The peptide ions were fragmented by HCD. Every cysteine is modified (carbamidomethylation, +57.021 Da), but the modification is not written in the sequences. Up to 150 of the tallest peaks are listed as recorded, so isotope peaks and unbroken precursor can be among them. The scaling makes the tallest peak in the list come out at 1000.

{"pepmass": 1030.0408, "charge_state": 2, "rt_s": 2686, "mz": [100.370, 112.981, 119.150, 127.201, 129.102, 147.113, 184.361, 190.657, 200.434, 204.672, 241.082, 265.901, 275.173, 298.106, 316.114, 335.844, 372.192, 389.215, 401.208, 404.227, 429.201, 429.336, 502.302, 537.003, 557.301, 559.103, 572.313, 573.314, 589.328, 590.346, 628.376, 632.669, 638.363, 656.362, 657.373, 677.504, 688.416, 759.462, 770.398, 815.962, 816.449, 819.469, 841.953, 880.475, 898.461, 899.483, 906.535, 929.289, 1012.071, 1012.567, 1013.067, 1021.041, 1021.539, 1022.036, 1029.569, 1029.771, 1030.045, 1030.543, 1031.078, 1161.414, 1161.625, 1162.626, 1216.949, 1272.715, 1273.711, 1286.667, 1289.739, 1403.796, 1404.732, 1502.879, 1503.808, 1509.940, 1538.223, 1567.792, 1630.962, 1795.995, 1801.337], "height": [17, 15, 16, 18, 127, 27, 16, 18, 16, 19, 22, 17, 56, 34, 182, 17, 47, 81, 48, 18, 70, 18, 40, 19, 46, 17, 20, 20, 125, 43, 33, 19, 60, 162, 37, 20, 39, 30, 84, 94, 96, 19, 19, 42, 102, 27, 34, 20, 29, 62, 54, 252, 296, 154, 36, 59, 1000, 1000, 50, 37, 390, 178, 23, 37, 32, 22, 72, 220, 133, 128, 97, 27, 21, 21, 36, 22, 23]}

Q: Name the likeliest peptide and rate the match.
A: [Acetyl]-ESGLKVNQPASFAVSLNGAK, very high

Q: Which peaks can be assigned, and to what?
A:
- parent++, 1030.05
- parent++ iso1, 1030.54
- y12, 1161.63
- parent-H2O++ iso1, 1021.54
- parent-H2O++, 1021.04
- b3, 316.11
- y12 iso1, 1162.63
- b6, 656.36
- parent-H2O++ iso2, 1022.04
- y1-H2O, 129.10
- y6, 589.33
- b8, 898.46
- y16++, 815.96
- b7, 770.40
- y4, 389.22
- b4, 429.20
- b6-H2O, 638.36
- y3, 275.17
- y4-NH3, 372.19
- b5, 557.30
- y5, 502.30
- b3-H2O, 298.11
- y1, 147.11
- b2-H2O, 241.08
- y6-NH3, 572.31

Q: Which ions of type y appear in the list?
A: y1, y3, y4, y5, y6, y12 and y16.

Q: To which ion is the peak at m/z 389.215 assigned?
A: The peak at m/z 389.215 comes from y4, that is, the last 4 residues (NGAK), charge 1+.